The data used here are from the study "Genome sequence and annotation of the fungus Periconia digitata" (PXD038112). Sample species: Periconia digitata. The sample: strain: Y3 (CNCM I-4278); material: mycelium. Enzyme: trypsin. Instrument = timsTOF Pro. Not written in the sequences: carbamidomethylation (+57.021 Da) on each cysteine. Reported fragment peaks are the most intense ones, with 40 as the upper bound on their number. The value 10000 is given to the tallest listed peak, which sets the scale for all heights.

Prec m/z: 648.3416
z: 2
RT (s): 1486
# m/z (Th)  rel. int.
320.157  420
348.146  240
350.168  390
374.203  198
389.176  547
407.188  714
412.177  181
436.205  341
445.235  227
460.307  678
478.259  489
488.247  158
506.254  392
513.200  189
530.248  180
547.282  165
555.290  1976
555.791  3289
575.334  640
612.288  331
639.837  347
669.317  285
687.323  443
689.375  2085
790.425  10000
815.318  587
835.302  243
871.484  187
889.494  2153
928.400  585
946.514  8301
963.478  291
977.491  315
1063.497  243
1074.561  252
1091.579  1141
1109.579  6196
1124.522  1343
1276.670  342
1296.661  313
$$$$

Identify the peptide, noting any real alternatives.
SVYGVTNDSIIK
Confidence in the match: almost certain
Could also be: nothing close

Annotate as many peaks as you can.
790.43	y7
946.51	y9
1109.58	y10
889.49	y8
689.38	y6
555.29	y10^2
1091.58	y10-H2O
407.19	b4
460.31	y4
575.33	y5
389.18	b4-H2O
478.26	a5
320.16	int(VYG)
506.25	b5
350.17	b3
639.84	parent-NH3^2
871.48	y8-H2O
488.25	b5-H2O

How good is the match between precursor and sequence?
Computed m/z 648.3457, giving -6.4 ppm error.

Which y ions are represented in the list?
y4, y5, y6, y7, y8, y9 and y10.

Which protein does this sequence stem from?
Elongation factor 1-gamma (PDIGIT_LOCUS9541, A0A9W4XWR3), residues 241 to 252.

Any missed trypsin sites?
Zero missed sites.